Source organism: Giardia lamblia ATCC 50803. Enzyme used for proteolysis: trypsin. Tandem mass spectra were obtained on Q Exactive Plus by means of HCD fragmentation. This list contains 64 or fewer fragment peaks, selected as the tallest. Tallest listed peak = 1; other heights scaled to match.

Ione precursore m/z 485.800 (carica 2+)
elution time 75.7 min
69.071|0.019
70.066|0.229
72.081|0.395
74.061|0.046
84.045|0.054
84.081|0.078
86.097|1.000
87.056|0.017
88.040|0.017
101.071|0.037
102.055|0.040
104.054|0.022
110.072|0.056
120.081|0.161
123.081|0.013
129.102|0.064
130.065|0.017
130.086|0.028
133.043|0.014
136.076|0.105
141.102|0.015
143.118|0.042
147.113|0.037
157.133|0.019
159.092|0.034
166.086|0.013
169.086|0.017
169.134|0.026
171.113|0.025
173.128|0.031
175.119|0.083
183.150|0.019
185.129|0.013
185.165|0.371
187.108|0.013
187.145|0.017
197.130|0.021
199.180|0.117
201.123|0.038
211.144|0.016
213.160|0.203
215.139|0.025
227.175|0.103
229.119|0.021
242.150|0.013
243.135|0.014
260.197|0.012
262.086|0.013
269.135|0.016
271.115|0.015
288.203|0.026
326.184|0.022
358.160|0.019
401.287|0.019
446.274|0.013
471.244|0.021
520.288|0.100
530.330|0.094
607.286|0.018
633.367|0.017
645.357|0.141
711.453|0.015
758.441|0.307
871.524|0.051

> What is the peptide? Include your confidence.
VLLDEIIR 99%

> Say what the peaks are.
86.097	immonium L/I
72.081	immonium V
185.165	a2
758.441	y6
213.160	b2
645.357	y5
199.180	internal-LL-CO
227.175	internal-LL
530.330	y4
175.119	y1
84.045	immonium E-H2O
871.524	y7
102.055	immonium E
201.123	internal-LD-CO
288.203	y2
215.139	internal-EI-CO
229.119	internal-LD
471.244	internal-LLDE
401.287	y3
358.160	internal-LDE
88.040	immonium D
243.135	internal-EI

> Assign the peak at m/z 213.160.
mz=213.160; ion=b2; description=the first 2 residues (VL), charge 1+

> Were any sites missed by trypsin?
Zero.